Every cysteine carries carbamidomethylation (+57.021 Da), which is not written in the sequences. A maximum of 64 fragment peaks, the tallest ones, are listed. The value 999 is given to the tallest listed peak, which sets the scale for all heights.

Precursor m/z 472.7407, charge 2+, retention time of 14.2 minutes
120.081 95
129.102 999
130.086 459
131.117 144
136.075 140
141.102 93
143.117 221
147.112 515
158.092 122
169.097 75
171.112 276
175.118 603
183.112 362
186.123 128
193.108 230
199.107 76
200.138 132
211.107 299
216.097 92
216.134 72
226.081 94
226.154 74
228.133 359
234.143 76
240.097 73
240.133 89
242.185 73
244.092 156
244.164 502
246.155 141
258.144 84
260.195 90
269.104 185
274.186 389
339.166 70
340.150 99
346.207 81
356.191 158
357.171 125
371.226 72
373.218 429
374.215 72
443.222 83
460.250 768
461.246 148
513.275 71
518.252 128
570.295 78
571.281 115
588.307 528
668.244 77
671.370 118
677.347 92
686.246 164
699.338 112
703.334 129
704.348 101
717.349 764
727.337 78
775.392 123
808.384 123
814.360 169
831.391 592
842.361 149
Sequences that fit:
* LNEQSPTR [0.99]
Modifications: none; Molecular formula: C38H65N13O15; Theoretical neutral mass: 943.4723 Da; Mass error: -5.8 ppm; Taxon: Mus musculus; Observed mass: 943.467 Da; Order not shown by the fragments: P6-T7
Assigned peaks:
mz,ion
175.118,y1
373.218,y3
460.250,y4
588.307,y5
717.349,y6
831.391,y7
228.133,b2
357.171,b3
158.092,y1-NH3
356.191,y3-NH3
443.222,y4-NH3
570.295,y5-H2O
571.281,y5-NH3
699.338,y6-H2O
814.360,y7-NH3
211.107,b2-NH3
339.166,b3-H2O
340.150,b3-NH3
200.138,a2
171.112,int. PT-CO
199.107,int. PT
216.097,int. QS
226.081,int. NE-H2O
244.092,int. NE

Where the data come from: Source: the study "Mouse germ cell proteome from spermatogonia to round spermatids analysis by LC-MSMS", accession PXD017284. Sample origin: Mus musculus. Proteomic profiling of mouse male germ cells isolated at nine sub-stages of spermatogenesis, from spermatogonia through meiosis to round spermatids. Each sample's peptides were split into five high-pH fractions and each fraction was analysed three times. Lysis in urea/thiourea/SDS buffer, DTT reduction, IAM alkylation, trypsin digestion; high-pH reversed-phase fractionation into five fractions; Ultimate 3000 nanoLC with Q Exactive HF data-dependent MS/MS. The sample: material: male germ cells; fraction: fraction 1. The digestion used trypsin. Measured on Q Exactive HF (HCD).